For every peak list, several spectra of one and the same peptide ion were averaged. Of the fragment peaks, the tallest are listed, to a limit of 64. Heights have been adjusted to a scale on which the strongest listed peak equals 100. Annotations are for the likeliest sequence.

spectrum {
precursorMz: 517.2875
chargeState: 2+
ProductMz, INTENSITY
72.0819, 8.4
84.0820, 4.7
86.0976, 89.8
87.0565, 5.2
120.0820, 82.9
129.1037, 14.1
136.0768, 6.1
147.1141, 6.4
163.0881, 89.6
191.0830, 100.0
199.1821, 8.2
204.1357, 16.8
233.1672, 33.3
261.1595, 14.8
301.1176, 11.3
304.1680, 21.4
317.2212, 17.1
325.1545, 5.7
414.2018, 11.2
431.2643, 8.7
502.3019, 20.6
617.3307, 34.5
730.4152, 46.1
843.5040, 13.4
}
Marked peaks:
ion	m/z
y1 +K	147.1141
y2 +G	204.1357
y3 +L	317.2212
y4 +N	431.2643
y5 +A	502.3019
y6 +D	617.3307
y7 +L	730.4152
y8 +L	843.5040
b1 +(carb)-F	191.0830
b2 +L	304.1680
y1-H2O	129.1037
a1	163.0881
int DAN	301.1176
int LDAN	414.2018
imm(K-NH3)	84.0820
imm(L/I)	86.0976
imm(N)	87.0565
imm(F)	120.0820
Proposed peptide: (carb)-FLLDANLGK (confidence 0.99)
Molecular formula: C47H76N12O14 | Calculated monoisotopic mass: 1032.5604 Da | Share of listed intensity explained: 89% | Protein: Pyruvate kinase II (pykA, P21599) | Residues: 94-102 | Protein's organism: Escherichia coli | Stretches of unproven order: none

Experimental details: The sample is from Escherichia coli. The data were collected using HCD fragmentation.